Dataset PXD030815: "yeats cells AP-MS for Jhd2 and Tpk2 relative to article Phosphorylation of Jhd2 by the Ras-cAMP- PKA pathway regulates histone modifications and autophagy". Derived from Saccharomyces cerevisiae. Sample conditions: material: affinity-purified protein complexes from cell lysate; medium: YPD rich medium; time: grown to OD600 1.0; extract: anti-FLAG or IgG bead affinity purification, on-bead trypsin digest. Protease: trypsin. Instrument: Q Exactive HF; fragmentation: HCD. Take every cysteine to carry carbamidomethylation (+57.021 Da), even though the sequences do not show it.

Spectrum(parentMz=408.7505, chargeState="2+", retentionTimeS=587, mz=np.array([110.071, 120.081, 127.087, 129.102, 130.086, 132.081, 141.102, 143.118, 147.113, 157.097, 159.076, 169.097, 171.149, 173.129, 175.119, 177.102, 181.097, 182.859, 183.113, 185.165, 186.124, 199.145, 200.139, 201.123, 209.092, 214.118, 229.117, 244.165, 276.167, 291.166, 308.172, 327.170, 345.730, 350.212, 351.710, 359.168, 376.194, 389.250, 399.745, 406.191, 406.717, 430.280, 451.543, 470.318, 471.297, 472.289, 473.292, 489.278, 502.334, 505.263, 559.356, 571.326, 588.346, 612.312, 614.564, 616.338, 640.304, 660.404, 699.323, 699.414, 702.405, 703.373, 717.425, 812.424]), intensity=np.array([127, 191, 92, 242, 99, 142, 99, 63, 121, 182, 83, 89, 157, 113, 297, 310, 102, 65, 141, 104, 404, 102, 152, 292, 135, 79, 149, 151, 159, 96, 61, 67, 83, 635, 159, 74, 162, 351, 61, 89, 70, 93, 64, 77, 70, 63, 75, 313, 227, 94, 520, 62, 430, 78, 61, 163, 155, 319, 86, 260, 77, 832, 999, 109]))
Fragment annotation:
- 175.119: y1
- 276.167: y2
- 389.250: y3
- 502.334: y4
- 559.356: y5
- 660.404: y6
- 717.425: y7
- 157.097: b2
- 699.414: y7-H2O
- 350.212: y7-H2O++
- 129.102: a2
- 399.745: prec-H2O++
Peptide: VGTGLITR
Estimated confidence: very strong
Mods: none | Elemental formula: C35H65N11O11 | Calculated monoisotopic mass: 815.4865 Da | Matched intensity: 37% | Backbone bonds with an ion: 7 of 7 | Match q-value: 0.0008 | Observed mass: 815.486 Da | Residues whose order the peaks leave open: none